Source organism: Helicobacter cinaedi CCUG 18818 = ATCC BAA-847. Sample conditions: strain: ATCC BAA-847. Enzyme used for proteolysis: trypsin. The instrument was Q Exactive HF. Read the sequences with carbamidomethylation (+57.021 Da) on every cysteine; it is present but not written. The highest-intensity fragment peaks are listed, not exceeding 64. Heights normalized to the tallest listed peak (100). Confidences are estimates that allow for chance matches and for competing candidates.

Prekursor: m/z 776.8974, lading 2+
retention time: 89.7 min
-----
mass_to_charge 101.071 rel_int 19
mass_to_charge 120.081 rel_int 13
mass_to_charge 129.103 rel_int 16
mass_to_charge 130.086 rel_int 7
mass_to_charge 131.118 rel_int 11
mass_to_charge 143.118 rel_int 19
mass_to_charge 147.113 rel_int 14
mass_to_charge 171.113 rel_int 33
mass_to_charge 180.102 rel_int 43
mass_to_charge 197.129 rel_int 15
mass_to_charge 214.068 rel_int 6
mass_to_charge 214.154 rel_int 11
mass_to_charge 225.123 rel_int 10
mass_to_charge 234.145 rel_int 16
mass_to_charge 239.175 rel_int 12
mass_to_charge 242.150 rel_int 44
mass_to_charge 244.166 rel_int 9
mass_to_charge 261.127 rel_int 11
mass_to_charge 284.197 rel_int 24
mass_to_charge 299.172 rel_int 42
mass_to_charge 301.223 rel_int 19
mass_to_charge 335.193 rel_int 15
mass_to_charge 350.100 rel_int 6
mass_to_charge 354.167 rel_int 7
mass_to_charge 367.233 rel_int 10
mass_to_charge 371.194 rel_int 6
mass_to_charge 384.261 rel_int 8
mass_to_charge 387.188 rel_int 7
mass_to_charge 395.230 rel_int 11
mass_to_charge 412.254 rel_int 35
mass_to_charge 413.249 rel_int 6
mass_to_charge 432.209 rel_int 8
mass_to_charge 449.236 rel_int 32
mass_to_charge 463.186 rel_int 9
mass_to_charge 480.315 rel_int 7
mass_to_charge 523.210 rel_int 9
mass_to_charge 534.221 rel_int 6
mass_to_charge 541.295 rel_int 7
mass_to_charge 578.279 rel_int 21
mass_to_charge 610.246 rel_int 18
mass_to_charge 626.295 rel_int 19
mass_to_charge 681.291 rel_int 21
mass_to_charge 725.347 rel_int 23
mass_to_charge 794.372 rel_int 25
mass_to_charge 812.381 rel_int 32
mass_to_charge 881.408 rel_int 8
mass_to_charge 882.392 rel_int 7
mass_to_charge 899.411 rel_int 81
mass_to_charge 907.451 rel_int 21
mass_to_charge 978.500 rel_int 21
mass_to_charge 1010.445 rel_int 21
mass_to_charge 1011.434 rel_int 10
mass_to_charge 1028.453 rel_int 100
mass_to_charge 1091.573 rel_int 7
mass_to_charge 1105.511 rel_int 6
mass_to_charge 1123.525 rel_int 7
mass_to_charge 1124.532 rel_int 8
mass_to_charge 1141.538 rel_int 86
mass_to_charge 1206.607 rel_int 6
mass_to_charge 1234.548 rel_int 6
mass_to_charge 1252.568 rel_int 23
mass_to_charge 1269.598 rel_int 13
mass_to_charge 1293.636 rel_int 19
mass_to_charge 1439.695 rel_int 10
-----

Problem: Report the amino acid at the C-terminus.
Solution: K, lysine.

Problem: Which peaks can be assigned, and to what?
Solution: 1028.453 is y9, 1141.538 is y10, 899.411 is y8, 242.150 is internal-LQ, 299.172 is internal-GLQ, 412.254 is b4, 171.113 is b2, 812.381 is y7, 449.236 is y4, 794.372 is y7-H2O, 284.197 is b3, 725.347 is y6, 1252.568 is y11-NH3, 578.279 is y5, 1010.445 is y9-H2O, 101.071 is immonium Q, 626.295 is y11-H2O(2+), 143.118 is a2, 129.103 is y1-H2O, 234.145 is y2, 335.193 is y3, 147.113 is y1, 120.081 is immonium F, 1269.598 is y11, 214.154 is internal-LQ-CO, 395.230 is b4-NH3, 1011.434 is y9-NH3, 1439.695 is y13, 881.408 is y8-H2O, 432.209 is y4-NH3, 384.261 is a4, 1124.532 is y10-H2O iso1, 882.392 is y8-NH3, 1123.525 is y10-H2O, 130.086 is y1-NH3, 371.194 is internal-QLE

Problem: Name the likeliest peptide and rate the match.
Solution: IGLQLESSFENTSK (99%)
Likely also present: LM(+15.99)SDLALLASSCEK/2 at m/z 777.38, with 261.127 is b2, 463.186 is b4, 610.246 is y5, 681.291 is y6, 907.451 is y8, 978.500 is y9, 1091.573 is y10, 1206.607 is y11, 1293.636 is y12